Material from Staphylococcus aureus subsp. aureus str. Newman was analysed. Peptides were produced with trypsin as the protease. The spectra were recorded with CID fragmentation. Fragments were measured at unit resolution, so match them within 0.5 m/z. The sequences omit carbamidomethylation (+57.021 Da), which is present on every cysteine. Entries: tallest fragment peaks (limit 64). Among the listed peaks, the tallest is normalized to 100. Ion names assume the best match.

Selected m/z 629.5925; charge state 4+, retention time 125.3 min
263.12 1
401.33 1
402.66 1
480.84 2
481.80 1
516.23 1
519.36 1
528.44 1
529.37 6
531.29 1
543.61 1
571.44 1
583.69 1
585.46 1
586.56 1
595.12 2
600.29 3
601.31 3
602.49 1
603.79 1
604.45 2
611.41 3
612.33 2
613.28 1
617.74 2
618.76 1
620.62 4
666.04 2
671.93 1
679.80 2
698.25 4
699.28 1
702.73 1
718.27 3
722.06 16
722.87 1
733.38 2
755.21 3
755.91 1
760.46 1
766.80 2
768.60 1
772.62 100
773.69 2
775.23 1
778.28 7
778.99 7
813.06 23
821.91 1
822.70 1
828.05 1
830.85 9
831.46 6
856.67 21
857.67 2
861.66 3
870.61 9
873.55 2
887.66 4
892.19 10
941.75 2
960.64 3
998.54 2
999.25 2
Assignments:
722.06 → y12 2+
733.38 → b7
772.62 → y21 3+
856.67 → y15 2+
861.66 → b9
870.61 → y7-NH3
887.66 → y7
892.19 → y16 2+
960.64 → b10
Best match: TVYGVNVAGVLWGIQAAHEQFKK [99%]
Modified residues: none
Formula: C117H179N31O31
Monoisotopic mass: 2514.3383 Da
Precursor mass error: +1.0 ppm
Matched intensity: 54%
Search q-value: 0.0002
Residues whose order the peaks leave open: T1-V2, Y3-V7, W12-A16, A17-K23